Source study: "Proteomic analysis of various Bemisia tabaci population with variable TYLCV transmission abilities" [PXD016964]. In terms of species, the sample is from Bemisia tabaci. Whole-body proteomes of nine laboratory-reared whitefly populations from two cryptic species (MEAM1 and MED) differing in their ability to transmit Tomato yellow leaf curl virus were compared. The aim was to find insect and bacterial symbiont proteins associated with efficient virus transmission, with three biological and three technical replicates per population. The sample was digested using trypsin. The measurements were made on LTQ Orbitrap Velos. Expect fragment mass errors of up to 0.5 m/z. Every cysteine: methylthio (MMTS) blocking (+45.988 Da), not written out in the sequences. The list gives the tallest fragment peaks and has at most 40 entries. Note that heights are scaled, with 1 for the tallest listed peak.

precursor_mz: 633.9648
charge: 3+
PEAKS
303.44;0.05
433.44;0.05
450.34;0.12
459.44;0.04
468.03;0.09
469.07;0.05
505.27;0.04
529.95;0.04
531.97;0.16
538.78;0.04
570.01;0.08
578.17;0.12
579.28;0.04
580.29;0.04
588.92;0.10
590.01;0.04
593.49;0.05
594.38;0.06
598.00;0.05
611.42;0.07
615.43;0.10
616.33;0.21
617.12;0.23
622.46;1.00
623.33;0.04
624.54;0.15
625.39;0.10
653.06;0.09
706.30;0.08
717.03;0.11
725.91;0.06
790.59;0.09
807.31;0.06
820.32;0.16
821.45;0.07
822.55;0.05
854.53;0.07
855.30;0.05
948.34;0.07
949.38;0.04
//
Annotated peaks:
y3 +FQR	450.34
y4 +Q	578.17
y5 +Q	706.30
y6 +N	820.32
y7 +Q	948.34
y8(2+) +Q	538.78
b12(2+)	725.91
b7-NH3	807.31
b9-H2O(2+)	531.97
b10-H2O(2+)	588.92
b12-H2O(2+)	717.03
y4 isotope	579.28
y6 isotope	821.45
y7 isotope	949.38
Best match: QQSHQSQQQNQQFQR, 99%
Modifications: none; Molecular formula: C76H118N30O28; Precursor mass error: -0.3 ppm; Explained intensity: 30%; Backbone bonds with an ion: 6 of 14; Protein match: Uncharacterized protein (BEMITA_LOCUS6367, A0A9P0F3G3); Protein's organism: Bemisia tabaci; Precursor neutral mass: 1898.873 Da; Residues whose order the peaks leave open: Q1-Q7, F13-R15